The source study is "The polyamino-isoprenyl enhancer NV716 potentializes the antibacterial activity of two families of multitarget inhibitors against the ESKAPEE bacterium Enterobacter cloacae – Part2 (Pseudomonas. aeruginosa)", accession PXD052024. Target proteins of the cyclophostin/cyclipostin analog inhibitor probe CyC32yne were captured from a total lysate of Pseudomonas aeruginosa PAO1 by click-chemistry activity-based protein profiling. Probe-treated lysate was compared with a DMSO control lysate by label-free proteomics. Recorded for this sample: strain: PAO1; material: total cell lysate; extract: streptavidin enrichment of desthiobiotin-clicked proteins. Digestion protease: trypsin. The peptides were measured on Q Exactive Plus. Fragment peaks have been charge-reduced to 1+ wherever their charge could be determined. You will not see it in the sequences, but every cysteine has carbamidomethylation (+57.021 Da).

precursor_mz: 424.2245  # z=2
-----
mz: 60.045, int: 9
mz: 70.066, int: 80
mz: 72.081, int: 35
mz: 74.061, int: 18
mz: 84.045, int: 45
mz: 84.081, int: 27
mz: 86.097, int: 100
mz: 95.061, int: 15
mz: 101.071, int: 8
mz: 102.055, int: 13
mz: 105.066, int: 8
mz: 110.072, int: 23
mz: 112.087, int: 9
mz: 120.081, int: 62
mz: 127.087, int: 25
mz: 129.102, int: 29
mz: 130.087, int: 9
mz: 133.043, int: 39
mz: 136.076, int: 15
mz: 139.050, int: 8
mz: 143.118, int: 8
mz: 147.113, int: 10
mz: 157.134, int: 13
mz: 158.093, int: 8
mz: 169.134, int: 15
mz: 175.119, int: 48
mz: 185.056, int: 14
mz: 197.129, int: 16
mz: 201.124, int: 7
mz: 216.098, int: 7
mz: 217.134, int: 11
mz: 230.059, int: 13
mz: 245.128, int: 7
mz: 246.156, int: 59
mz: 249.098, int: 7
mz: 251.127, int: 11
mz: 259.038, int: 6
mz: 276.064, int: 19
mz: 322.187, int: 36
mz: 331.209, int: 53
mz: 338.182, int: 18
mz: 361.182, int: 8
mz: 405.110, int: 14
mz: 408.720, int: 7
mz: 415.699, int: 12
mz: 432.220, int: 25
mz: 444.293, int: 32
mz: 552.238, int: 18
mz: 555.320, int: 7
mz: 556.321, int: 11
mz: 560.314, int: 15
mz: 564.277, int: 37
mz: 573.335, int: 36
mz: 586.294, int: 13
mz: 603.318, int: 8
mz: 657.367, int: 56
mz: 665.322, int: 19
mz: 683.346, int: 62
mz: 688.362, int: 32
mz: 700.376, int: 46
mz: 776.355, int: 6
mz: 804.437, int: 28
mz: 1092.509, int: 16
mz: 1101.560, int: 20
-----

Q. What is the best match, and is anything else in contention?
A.
#1 FPK[+43.0058]ADAR: 0.90

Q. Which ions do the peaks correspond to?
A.
mz,ion
175.119,y1
246.156,y2
361.182,y3
432.220,y4
603.318,y5
700.376,y6
245.128,b2
158.093,y1-17
586.294,y5-17
683.346,y6-17
217.134,a2
70.066,P immonium
112.087,R-17 immonium
120.081,F immonium

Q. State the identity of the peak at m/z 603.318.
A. The signal at m/z 603.318 is annotated y5: the last 5 residues (KADAR), charge 1+.